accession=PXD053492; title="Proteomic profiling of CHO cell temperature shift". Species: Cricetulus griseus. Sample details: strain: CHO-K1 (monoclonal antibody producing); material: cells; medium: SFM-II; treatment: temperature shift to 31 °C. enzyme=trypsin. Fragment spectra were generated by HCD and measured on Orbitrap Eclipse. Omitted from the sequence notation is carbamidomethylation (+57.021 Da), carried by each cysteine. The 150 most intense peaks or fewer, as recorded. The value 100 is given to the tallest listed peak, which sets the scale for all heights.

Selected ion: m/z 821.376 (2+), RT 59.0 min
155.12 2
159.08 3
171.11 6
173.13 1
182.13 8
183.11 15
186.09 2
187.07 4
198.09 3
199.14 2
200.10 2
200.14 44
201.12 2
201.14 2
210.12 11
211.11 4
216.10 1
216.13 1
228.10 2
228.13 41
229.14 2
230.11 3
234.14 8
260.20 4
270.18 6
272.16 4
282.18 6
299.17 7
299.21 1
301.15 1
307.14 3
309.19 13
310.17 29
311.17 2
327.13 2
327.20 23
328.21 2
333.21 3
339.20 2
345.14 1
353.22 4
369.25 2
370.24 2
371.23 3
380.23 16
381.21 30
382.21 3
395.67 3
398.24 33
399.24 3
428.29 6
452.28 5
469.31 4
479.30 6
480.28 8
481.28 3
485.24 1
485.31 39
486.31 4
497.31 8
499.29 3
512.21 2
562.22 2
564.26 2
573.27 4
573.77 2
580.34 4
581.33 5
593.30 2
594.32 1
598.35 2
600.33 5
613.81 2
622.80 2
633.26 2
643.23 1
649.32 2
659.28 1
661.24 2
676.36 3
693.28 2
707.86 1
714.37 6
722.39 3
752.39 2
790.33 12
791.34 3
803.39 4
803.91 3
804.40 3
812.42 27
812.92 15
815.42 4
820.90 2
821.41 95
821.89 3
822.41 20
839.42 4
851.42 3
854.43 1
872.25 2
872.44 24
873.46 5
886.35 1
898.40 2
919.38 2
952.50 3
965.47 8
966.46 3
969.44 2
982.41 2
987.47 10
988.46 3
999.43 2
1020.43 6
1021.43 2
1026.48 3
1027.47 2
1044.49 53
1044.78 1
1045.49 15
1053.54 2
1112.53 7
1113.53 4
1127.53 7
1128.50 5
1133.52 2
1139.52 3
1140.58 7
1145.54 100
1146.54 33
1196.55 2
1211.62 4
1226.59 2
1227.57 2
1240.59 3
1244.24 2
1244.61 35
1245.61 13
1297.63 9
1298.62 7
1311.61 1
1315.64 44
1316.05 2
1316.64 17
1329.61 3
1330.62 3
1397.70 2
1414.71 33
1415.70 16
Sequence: GTGEGQFNEQNFVSK
Estimated confidence: strong, 90%
Other contenders: -
Modifications: none; Calculated monoisotopic mass: 1640.7431 Da; Backbone bonds with an ion: 12 of 14; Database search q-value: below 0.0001; Measured neutral mass: 1640.737 Da; Residues the ladder does not order: G1-T2, S14-K15
Annotated peaks:
1297.63,y_11
480.28,y_4
234.14,y_2
965.47,y_8
1112.53,y_9
1113.53,y_9 isotope
851.42,y_7
333.21,y_3
966.46,y_8 isotope
198.09,b_3-H2O
1240.59,y_10
159.08,b_2
481.28,y_4 isotope
722.39,y_6
512.21,b_6-H2O
327.13,b_4-H2O
649.32,y_11++
345.14,b_4
594.32,y_5
659.28,b_7-H2O
216.10,b_3
216.13,y_2-H2O
Looks chimeric with: QVVAVTGDGTNDGPALK/2 at m/z 821.42, with b_2 228.13, y_2 260.20, b_3 327.20, b_4 398.24, y_5 485.31, b_5 497.31, b_6 598.35, y_6 600.33, y_7 714.37, y_8 815.42, y_9 872.44, y_10 987.47, y_11 1044.49, y_12 1145.54, y_13 1244.61, b_14 1311.61, y_14 1315.64, y_15 1414.71